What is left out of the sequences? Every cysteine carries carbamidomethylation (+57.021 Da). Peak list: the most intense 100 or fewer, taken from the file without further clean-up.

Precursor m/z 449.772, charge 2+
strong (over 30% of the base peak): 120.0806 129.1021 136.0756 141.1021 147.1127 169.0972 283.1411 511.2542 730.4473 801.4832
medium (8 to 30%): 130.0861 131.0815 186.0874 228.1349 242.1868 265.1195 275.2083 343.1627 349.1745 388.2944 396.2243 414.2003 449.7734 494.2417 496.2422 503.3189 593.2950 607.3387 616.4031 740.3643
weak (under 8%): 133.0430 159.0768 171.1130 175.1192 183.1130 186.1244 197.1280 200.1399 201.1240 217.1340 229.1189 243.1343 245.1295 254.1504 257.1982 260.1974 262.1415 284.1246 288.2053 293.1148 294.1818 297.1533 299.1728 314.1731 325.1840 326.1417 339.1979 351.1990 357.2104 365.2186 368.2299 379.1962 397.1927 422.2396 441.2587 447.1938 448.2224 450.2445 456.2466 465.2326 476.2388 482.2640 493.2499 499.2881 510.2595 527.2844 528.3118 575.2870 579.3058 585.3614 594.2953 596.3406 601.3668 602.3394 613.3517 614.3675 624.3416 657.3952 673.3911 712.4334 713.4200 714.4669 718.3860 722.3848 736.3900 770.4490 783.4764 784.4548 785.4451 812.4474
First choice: PANLDLKK
Chance of being right: 99%
Mods: none
Chemical formula: C40H71N11O12
Bond coverage: 7 of 7
Source protein: Carbamoyl-phosphate synthase [ammonia], mitochondrial (Cps1, Q8C196)
Protein's organism: Mus musculus
Peptide ends: one end was not made by the enzyme
Order not fixed by the main ion series: none
Matched peaks: 147.1127 y1, 275.2083 y2, 388.2944 y3, 503.3189 y4, 616.4031 y5, 730.4473 y6, 801.4832 y7, 169.0972 b2, 283.1411 b3, 396.2243 b4, 511.2542 b5, 624.3416 b6, 129.1021 y1-H2O, 130.0861 y1-NH3, 257.1982 y2-H2O, 712.4334 y6-H2O, 713.4200 y6-NH3, 357.2104 y6-NH3++, 783.4764 y7-H2O, 784.4548 y7-NH3, 379.1962 b4-NH3, 141.1021 a2, 368.2299 a4, 596.3406 a6, 441.2587 prec-NH3++, 449.7734 prec++, 186.0874 internal AN, 200.1399 internal NL-CO, 201.1240 internal LD-CO, 228.1349 internal NL, 229.1189 internal LD, 242.1868 internal LK, 299.1728 internal ANL, 343.1627 internal NLD, 414.2003 internal ANLD, 456.2466 internal NLDL

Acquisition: Species of origin: Mus musculus. Experimental condition: material: liver; extract: carbamyl-lysine peptide immunoenrichment. Peptides were produced with trypsin as the protease. Data were collected with HCD fragmentation on Orbitrap Fusion Lumos.